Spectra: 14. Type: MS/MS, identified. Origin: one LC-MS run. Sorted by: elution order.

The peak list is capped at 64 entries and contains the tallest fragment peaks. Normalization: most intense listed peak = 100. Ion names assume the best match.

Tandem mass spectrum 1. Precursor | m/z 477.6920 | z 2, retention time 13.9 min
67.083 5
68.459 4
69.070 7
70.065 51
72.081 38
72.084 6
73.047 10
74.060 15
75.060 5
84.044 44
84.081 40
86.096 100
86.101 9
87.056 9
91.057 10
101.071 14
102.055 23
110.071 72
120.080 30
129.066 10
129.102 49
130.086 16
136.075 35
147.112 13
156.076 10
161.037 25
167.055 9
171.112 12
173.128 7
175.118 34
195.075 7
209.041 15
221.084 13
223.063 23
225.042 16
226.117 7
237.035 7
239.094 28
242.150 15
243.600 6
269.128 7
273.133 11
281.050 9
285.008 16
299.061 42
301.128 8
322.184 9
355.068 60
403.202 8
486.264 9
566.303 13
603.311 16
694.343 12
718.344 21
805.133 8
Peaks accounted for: 86.096 -> immonium L/I, 87.056 -> immonium N, 175.118 -> y1, 209.041 -> a2, 237.035 -> b2, 403.202 -> y3, 603.311 -> y5, 718.344 -> y6
Best hit: SC[+45.9877]DSLNNR
Assignment confidence: 0.90
Not ruled out: -

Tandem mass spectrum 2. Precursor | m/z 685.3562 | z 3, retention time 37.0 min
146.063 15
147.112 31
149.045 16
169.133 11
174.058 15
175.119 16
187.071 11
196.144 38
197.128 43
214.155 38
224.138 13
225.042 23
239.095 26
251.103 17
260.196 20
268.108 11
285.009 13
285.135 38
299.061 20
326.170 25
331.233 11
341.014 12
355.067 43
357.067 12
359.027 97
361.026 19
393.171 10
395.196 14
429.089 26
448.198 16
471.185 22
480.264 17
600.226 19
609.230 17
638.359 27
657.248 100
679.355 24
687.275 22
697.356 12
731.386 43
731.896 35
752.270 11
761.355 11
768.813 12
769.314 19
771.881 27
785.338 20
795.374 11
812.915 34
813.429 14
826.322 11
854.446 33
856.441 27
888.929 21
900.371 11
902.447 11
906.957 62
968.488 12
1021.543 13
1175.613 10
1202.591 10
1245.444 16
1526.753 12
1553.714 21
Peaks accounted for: 147.112 -> y1, 214.155 -> a2, 224.138 -> b2-H2O, 260.196 -> y2, 326.170 -> b3-NH3, 331.233 -> y3, 638.359 -> y11(2+), 679.355 -> prec-H2O(3+), 731.386 -> y13(2+), 771.881 -> b14-H2O(2+), 812.915 -> y14(2+), 856.441 -> y15(2+), 888.929 -> b16-H2O(2+), 906.957 -> y16(2+)
Best hit: QITSYGETRPGLEQYAIK
Assignment confidence: 0.90
Not ruled out: -

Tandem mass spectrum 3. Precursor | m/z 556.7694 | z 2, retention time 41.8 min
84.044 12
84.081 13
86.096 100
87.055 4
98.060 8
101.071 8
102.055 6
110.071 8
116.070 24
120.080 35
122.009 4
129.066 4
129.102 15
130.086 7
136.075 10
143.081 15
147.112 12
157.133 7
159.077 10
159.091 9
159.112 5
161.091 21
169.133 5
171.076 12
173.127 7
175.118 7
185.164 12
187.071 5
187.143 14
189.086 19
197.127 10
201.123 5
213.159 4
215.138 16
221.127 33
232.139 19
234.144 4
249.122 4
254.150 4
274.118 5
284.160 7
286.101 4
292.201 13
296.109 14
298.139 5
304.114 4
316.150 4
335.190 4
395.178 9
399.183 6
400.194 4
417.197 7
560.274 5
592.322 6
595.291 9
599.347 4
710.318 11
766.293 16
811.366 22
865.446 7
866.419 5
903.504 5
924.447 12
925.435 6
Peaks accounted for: 84.081 -> immonium K-NH3, 86.096 -> immonium L/I, 129.102 -> y1-H2O, 130.086 -> y1-NH3, 147.112 -> y1, 161.091 -> a2, 171.076 -> b2-H2O, 189.086 -> b2, 284.160 -> b3-H2O, 286.101 -> internal-TDS-H2O, 296.109 -> y2, 298.139 -> internal-DSL-H2O, 304.114 -> internal-TDS, 316.150 -> internal-DSL, 395.178 -> y3, 417.197 -> internal-LTDS, 595.291 -> y5, 710.318 -> y6, 811.366 -> y7, 924.447 -> y8
Best hit: STLTDSLVC[+45.9877]K
Assignment confidence: 0.90
Not ruled out: -

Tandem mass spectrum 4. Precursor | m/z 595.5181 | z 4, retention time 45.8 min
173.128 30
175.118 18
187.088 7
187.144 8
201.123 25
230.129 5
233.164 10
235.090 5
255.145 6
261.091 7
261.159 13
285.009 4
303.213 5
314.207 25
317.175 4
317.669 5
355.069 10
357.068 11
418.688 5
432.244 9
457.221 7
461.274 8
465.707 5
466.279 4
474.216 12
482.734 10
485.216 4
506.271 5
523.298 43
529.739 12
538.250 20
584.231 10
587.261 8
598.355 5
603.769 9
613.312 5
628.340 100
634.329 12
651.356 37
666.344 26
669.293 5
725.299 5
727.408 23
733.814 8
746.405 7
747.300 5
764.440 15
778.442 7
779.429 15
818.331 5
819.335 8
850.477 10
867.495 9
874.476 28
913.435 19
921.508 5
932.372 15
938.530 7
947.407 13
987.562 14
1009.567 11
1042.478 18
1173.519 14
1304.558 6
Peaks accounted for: 175.118 -> y1, 303.213 -> y2, 317.669 -> y5-NH3(2+), 457.221 -> y7(2+), 465.707 -> b8-NH3(2+), 466.279 -> y3, 474.216 -> b8(2+), 485.216 -> internal-PSYH, 506.271 -> y4-NH3, 523.298 -> y4, 529.739 -> b9-NH3(2+), 538.250 -> b9(2+), 587.261 -> y9(2+), 603.769 -> b10(2+), 613.312 -> b5, 634.329 -> y5-NH3, 651.356 -> y5, 669.293 -> b11(2+), 725.299 -> b12-NH3(2+), 733.814 -> b12(2+), 764.440 -> y6, 913.435 -> y7, 1042.478 -> y8, 1173.519 -> y9, 1304.558 -> y10
Best hit: KPSYHGYNQMMEC[+45.9877]LQGYKR
Assignment confidence: 0.90
Not ruled out: -
Probably co-isolated: SILFVPTSAPR (2+), giving 201.123 -> b2, 314.207 -> b3, 461.274 -> b4, 628.340 -> y6, 727.408 -> y7, 874.476 -> y8, 987.562 -> y9

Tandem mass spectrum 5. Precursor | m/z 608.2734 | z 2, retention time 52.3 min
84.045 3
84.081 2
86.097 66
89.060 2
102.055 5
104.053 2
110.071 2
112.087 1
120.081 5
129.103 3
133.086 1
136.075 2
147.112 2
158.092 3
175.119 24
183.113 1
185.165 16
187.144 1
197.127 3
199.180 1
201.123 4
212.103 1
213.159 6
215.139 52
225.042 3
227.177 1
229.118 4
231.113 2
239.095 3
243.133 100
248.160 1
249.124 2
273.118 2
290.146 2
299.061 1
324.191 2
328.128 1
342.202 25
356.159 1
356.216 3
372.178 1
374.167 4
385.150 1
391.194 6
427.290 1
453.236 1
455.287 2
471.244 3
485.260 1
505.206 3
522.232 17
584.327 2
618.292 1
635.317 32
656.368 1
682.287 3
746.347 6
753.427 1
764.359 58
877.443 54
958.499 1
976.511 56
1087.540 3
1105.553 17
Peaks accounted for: 84.045 -> immonium E-H2O, 84.081 -> immonium K-NH3, 86.097 -> immonium L/I, 102.055 -> a1, 120.081 -> immonium F, 129.103 -> y1-H2O, 147.112 -> y1, 248.160 -> y2, 249.124 -> a2, 682.287 -> y6
Best hit: EFSGLGDC[+45.9877]LTK
Assignment confidence: 0.90
Not ruled out: -

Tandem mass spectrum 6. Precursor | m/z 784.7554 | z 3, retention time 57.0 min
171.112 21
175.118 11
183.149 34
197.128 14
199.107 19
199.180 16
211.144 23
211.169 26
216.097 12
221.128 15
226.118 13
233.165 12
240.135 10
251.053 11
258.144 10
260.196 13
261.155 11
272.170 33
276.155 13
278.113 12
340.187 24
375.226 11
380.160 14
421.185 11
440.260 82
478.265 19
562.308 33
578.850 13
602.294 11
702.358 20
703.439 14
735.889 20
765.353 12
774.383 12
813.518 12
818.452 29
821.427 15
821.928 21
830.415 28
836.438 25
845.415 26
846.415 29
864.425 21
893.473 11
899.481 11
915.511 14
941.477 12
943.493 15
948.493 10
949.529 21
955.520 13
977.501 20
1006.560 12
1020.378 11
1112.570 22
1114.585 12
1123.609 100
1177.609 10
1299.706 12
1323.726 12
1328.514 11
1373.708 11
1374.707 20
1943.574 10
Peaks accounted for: 171.112 -> a2, 199.107 -> b2, 240.135 -> internal-IGS-H2O, 258.144 -> internal-IGS, 260.196 -> y2, 421.185 -> internal-PAHD, 478.265 -> y9(2+), 562.308 -> y11(2+), 703.439 -> y7, 774.383 -> b8, 845.415 -> b9, 846.415 -> b9 13C, 941.477 -> b10-NH3, 955.520 -> y9, 1112.570 -> b12-H2O, 1123.609 -> y11, 1323.726 -> y13
Best hit: TPIGSFNGALATVPAHDLGSSVIK
Assignment confidence: 0.90
Not ruled out: -

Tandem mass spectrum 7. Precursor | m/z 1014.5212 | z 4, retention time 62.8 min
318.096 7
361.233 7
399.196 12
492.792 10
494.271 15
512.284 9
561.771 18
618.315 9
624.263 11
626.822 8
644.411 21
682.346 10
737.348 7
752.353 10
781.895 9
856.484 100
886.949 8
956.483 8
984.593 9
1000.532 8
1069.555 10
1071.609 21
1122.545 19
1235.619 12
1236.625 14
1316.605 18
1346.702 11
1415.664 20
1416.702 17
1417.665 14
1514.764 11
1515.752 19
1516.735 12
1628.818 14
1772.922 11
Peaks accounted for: 361.233 -> b3-H2O, 492.792 -> y9(2+), 494.271 -> b4, 561.771 -> b9(2+), 618.315 -> b10(2+), 644.411 -> y6, 682.346 -> b11(2+), 752.353 -> b6, 781.895 -> b13(2+), 856.484 -> y8, 886.949 -> y16(2+), 984.593 -> y9, 1071.609 -> y10, 1122.545 -> b9, 1235.619 -> b10, 1236.625 -> b10 13C, 1346.702 -> y24(2+), 1416.702 -> b12-H2O, 1514.764 -> y14-NH3, 1772.922 -> y16
Best hit: KLHDEEIQELQAQIQDQHVQIDMDVSKPDLTAALR
Assignment confidence: 0.90
Not ruled out: -

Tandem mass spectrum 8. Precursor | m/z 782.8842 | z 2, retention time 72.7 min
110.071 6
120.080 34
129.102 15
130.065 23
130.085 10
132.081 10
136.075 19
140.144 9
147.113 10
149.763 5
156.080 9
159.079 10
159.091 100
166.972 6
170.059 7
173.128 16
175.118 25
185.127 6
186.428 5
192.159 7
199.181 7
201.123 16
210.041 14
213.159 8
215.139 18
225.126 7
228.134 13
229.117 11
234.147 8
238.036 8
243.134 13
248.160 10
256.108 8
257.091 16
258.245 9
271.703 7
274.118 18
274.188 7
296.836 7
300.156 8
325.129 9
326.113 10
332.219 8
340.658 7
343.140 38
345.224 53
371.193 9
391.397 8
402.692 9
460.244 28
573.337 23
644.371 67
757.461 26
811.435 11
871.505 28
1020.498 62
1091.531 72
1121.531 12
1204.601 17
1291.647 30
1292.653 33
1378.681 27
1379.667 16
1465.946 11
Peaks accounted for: 159.091 -> immonium W, 173.128 -> internal-SL-CO, 175.118 -> y1, 185.127 -> internal-LA, 201.123 -> internal-SL, 228.134 -> internal-NI, 229.117 -> internal-LD, 256.108 -> b2-H2O, 274.118 -> b2, 274.188 -> y2, 300.156 -> internal-ALD, 343.140 -> b3-H2O, 345.224 -> y3, 371.193 -> internal-ALDA, 460.244 -> y4, 573.337 -> y5, 644.371 -> y6, 757.461 -> y7, 871.505 -> y8, 1020.498 -> y9, 1091.531 -> y10, 1204.601 -> y11, 1291.647 -> y12, 1292.653 -> y12 13C, 1378.681 -> y13
Best hit: WSSLAC[+45.9877]NIALDAVR
Assignment confidence: 0.90
Not ruled out: -

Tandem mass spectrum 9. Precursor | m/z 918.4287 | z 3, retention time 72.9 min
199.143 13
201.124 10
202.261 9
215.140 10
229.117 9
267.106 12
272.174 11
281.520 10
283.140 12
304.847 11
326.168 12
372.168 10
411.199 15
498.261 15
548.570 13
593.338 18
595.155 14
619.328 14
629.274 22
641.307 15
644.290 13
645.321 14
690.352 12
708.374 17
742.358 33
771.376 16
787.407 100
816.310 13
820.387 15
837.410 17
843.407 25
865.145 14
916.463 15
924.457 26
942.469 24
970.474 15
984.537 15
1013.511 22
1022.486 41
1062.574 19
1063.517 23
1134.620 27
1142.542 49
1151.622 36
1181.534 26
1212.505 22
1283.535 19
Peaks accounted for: 201.124 -> internal-TV, 215.140 -> internal-LT, 283.140 -> internal-PAN, 372.168 -> b3, 411.199 -> internal-PANQ, 619.328 -> y5, 629.274 -> b5, 641.307 -> internal-PANQMV, 690.352 -> y6, 742.358 -> b6, 771.376 -> b14(2+), 787.407 -> y7, 843.407 -> b7, 916.463 -> y8, 924.457 -> b8-H2O, 942.469 -> b8, 1013.511 -> b9, 1063.517 -> y9, 1142.542 -> b10, 1212.505 -> y10, 1283.535 -> y11
Best hit: AYHEQLTVAEITNAC[+45.9877]FEPANQMVK
Assignment confidence: 0.90
Not ruled out: -

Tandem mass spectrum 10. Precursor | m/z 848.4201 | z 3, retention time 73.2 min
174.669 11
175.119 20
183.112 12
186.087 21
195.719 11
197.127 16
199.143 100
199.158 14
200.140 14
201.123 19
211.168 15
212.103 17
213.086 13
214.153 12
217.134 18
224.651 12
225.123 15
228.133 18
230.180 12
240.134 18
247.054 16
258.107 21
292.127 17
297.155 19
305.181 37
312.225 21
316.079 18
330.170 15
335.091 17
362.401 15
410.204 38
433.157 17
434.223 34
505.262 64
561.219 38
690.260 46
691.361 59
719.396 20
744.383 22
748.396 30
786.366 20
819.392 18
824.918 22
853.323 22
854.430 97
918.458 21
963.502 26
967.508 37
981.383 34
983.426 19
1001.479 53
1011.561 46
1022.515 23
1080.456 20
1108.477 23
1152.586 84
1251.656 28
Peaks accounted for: 186.087 -> internal-GQ, 199.143 -> b2, 200.140 -> internal-VQ-CO, 228.133 -> internal-VQ, 247.054 -> internal-PC[+45.9877], 258.107 -> internal-QE, 292.127 -> internal-YQ, 305.181 -> y3, 312.225 -> b3, 433.157 -> internal-PC[+45.9877]SV, 434.223 -> y4, 505.262 -> y5, 561.219 -> internal-PC[+45.9877]SVQ, 690.260 -> internal-PC[+45.9877]SVQE, 691.361 -> y7, 744.383 -> b7, 854.430 -> y8, 967.508 -> y9, 1001.479 -> b9, 1152.586 -> y11, 1251.656 -> y12
Best hit: VVLPC[+45.9877]SVQEYQVGQLYSVAEASK
Assignment confidence: 0.90
Not ruled out: -

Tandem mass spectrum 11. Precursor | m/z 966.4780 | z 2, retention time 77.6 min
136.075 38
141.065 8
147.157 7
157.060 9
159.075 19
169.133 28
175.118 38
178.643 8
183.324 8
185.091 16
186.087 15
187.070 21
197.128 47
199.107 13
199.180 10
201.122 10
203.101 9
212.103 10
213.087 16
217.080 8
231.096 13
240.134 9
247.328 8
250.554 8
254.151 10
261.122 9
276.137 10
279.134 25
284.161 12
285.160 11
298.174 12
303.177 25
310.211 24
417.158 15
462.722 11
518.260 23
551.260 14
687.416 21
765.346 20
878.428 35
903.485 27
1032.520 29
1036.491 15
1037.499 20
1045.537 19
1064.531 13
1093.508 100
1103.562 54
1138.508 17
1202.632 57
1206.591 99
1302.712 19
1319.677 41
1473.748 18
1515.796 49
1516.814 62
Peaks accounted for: 159.075 -> a2, 175.118 -> y1, 187.070 -> b2, 298.174 -> internal-TPV, 303.177 -> y2, 310.211 -> internal-PVI, 417.158 -> b4, 878.428 -> y7, 1036.491 -> y9, 1093.508 -> y10, 1206.591 -> y11, 1319.677 -> y12, 1515.796 -> y14
Best hit: GEETPVIIGSALC[+45.9877]ALEQR
Assignment confidence: 0.90
Not ruled out: -

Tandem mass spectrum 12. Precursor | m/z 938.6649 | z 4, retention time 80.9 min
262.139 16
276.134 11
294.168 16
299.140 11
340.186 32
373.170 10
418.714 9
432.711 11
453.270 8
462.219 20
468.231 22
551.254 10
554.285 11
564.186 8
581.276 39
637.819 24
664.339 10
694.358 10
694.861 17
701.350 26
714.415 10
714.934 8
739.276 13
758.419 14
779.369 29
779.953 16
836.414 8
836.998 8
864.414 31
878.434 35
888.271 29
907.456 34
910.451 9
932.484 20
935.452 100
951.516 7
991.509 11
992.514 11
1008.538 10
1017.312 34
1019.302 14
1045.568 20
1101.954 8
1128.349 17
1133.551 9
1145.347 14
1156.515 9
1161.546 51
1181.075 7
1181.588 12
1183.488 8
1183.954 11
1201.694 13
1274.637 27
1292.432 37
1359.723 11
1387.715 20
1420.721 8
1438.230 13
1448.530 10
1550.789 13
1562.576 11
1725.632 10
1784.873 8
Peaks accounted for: 262.139 -> y2, 276.134 -> internal-FQ, 294.168 -> b2, 340.186 -> internal-PEL, 373.170 -> y3-H2O, 432.711 -> b6(2+), 453.270 -> internal-PELL, 462.219 -> y4, 468.231 -> b7(2+), 554.285 -> b4, 564.186 -> y9-H2O(2+), 581.276 -> b9(2+), 637.819 -> b10(2+), 694.358 -> b11(2+), 694.861 -> b11(2+) 13C, 701.350 -> b5, 739.276 -> y6, 836.414 -> a6, 864.414 -> b6, 888.271 -> y7, 907.456 -> a7, 935.452 -> b7, 1017.312 -> y8, 1128.349 -> y9-NH3, 1133.551 -> a9, 1161.546 -> b9, 1181.075 -> b19(2+), 1274.637 -> b10, 1292.432 -> y10, 1359.723 -> a11, 1387.715 -> b11, 1448.530 -> y12, 1550.789 -> b12, 1562.576 -> y13, 1725.632 -> y14, 1784.873 -> b14
Best hit: RHPYFYAPELLYYANKYNGVFQEC[+45.9877]C[+45.9877]QAEDK
Assignment confidence: 0.90
Not ruled out: -

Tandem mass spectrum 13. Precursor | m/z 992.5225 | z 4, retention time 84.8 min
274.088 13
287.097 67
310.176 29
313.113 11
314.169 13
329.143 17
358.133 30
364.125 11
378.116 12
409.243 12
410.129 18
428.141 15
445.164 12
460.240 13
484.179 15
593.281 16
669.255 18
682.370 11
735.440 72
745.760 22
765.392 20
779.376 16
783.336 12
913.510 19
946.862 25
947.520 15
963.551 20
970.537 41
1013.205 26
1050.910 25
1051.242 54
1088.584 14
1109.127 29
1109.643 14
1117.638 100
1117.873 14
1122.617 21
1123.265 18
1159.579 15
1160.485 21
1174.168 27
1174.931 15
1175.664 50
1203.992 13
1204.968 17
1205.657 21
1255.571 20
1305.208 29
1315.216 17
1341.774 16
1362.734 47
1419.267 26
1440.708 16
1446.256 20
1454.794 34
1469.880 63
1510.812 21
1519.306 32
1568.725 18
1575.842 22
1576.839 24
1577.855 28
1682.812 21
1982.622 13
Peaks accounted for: 287.097 -> b3, 310.176 -> y2, 314.169 -> internal-LEA, 358.133 -> b4, 378.116 -> internal-LDC[+45.9877], 409.243 -> y3, 428.141 -> b5-NH3, 445.164 -> b5, 484.179 -> b6-H2O, 735.440 -> y12(2+), 1013.205 -> y26(3+), 1050.910 -> y27(3+), 1051.242 -> y27(3+) 13C, 1088.584 -> y28(3+), 1109.127 -> y19-NH3(2+), 1117.638 -> y19(2+), 1174.168 -> y20(2+), 1203.992 -> y32(3+), 1305.208 -> y22(2+), 1341.774 -> y11, 1362.734 -> y23(2+), 1419.267 -> y24(2+), 1446.256 -> y25-NH3(2+), 1454.794 -> y25(2+), 1469.880 -> y12, 1510.812 -> y26-NH3(2+), 1519.306 -> y26(2+), 1575.842 -> y27(2+)
Best hit: DGNASGTTLLEALDC[+45.9877]ILPPTRPTDKPLRLPLQDVYK
Assignment confidence: 0.90
Not ruled out: -

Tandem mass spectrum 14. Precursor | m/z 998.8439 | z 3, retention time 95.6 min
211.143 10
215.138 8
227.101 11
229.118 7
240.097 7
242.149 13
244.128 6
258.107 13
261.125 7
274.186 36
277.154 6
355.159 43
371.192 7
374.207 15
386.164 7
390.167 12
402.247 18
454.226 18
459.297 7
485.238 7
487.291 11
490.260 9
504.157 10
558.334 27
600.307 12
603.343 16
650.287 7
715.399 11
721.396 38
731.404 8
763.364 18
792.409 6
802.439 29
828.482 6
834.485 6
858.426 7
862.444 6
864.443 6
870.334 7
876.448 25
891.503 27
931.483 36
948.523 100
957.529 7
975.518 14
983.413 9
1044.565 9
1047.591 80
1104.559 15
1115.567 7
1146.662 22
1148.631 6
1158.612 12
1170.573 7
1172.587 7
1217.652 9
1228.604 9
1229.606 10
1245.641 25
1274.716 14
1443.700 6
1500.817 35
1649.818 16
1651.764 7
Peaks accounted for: 211.143 -> internal-PI, 227.101 -> internal-EP, 229.118 -> internal-VE, 240.097 -> internal-EQ-H2O, 242.149 -> internal-IQ, 258.107 -> internal-EQ, 261.125 -> b2, 277.154 -> internal-IY, 355.159 -> internal-PEQ, 371.192 -> internal-EIQ, 374.207 -> internal-PIY, 390.167 -> b3, 402.247 -> y3, 454.226 -> internal-PEQV, 487.291 -> internal-PIYL, 504.157 -> internal-QC[+45.9877]PE, 558.334 -> y5, 600.307 -> b5, 715.399 -> internal-PIYLVE, 721.396 -> y6, 763.364 -> b6, 834.485 -> y7, 858.426 -> b7-H2O, 876.448 -> b7, 891.503 -> y8, 931.483 -> y9-NH3, 948.523 -> y9, 975.518 -> b8, 1047.591 -> y10, 1104.559 -> b9, 1146.662 -> y11, 1217.652 -> b10, 1245.641 -> y22-H2O(2+), 1274.716 -> y12, 1500.817 -> y14, 1649.818 -> y15
Best hit: LM[+15.9949]EPIYLVEIQC[+45.9877]PEQVVGGIYGVLNR
Assignment confidence: 0.90
Not ruled out: -

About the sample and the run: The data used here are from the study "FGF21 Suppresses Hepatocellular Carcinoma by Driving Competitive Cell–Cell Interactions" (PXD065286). Source species: Canis lupus familiaris. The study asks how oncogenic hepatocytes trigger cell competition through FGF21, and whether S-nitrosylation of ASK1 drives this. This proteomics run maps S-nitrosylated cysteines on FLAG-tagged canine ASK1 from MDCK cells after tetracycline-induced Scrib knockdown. Protease for the digest: trypsin. The peptides were measured on Q Exactive.